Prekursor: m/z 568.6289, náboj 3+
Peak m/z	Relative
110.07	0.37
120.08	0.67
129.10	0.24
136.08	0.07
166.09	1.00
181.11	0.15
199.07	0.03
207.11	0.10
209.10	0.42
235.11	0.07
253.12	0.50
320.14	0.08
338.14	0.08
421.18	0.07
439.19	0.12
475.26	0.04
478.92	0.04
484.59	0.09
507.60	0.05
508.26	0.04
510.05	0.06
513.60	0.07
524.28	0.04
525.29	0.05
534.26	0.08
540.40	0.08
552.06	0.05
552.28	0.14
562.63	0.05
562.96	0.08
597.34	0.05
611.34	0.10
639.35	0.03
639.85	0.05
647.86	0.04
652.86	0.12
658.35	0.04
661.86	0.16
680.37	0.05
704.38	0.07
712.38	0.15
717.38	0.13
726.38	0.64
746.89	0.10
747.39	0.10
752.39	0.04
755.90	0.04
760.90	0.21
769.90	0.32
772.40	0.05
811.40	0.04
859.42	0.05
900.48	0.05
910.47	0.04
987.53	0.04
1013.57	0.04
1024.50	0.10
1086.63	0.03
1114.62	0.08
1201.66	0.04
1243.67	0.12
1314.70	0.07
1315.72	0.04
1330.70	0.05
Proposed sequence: HAETIKNVRTATESF
Reliability: high, 99%
Modified residues: none; Chemical formula: C73H118N22O25; Calculated monoisotopic mass: 1702.8638 Da; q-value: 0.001; From protein: Pyruvate kinase PKM (PKM, P14618)
Annotated peaks: 110.07 is immonium H, 120.08 is immonium F, 166.09 is y1+, 181.11 is a2+, 209.10 is b2+, 235.11 is y2-H2O+, 253.12 is y2+, 320.14 is b3-H2O+, 338.14 is b3+, 421.18 is b4-H2O+, 439.19 is b4+, 524.28 is a5+, 525.29 is b9++, 534.26 is b5-H2O+, 552.28 is b5+, 562.63 is prec-H2O+++, 562.96 is prec-H2O+++ M+1, 611.34 is b11++, 652.86 is b12-H2O++, 661.86 is b12++, 680.37 is b6+, 717.38 is b13-H2O++, 726.38 is b13++, 760.90 is b14-H2O++, 769.90 is b14++, 811.40 is y7+, 910.47 is y8+, 1024.50 is y9+

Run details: Species in the dataset: Escherichia coli and Homo sapiens. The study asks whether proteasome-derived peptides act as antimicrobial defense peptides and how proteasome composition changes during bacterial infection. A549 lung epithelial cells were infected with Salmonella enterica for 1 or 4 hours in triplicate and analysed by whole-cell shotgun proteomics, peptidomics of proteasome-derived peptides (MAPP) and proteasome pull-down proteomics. Recorded for this sample: strain: A549; material: cells. Sample preparation did not include digestion with a protease. Instrument and fragmentation method: Orbitrap Exploris 480, HCD.